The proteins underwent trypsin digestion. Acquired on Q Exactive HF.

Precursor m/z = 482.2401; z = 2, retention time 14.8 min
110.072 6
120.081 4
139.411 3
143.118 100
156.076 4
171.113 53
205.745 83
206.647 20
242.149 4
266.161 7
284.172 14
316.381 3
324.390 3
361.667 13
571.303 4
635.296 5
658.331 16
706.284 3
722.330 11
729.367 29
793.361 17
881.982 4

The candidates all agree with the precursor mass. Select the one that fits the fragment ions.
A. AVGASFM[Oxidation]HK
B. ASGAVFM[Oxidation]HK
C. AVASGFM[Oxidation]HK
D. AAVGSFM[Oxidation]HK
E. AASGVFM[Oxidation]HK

AVASGFM[Oxidation]HK, option C. Matching the b and y ions to the spectrum gives 3 for A, 1 for B, 7 for C, 4 for D and 1 for E.

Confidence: high, 99%
Fragment assignments:
* 284.172 = y2 +HK
* 635.296 = y5 +GFM[Oxidation]
* 722.330 = y6 +S
* 361.667 = y6²⁺
* 793.361 = y7 +A
* 171.113 = b2 +AV
* 242.149 = b3 +A
* 266.161 = y2-H2O
* 658.331 = y6-CH4SO
* 729.367 = y7-CH4SO
* 143.118 = a2
* 110.072 = Imm-H
* 120.081 = Imm-F